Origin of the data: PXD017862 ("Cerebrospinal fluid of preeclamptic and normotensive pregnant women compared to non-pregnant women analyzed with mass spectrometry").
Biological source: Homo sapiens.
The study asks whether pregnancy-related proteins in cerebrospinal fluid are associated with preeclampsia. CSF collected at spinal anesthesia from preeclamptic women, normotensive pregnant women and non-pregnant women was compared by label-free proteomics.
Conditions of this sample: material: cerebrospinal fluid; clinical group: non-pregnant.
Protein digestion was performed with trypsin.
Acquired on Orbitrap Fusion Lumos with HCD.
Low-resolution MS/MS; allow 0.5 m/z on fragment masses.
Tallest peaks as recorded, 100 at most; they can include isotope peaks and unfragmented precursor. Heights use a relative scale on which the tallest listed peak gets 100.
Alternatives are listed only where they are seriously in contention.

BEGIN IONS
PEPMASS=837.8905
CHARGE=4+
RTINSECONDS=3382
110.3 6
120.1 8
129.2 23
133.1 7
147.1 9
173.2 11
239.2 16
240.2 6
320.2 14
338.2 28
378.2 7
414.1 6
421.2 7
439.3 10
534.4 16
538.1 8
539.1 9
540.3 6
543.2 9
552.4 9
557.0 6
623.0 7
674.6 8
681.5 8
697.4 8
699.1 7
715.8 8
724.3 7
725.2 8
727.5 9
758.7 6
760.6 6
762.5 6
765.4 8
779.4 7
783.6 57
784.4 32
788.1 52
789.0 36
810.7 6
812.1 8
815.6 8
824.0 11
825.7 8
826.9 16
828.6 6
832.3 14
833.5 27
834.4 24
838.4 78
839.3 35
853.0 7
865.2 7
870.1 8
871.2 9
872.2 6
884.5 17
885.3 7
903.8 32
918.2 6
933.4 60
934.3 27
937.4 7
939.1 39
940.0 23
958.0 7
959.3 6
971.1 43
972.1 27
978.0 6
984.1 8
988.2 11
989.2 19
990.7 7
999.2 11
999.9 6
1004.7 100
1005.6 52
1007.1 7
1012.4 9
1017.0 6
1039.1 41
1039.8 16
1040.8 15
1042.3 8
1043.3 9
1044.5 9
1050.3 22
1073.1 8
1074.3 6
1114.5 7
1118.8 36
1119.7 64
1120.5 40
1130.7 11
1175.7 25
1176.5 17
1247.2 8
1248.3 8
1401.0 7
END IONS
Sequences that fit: no reliable match
Observed mass: 3347.533 Da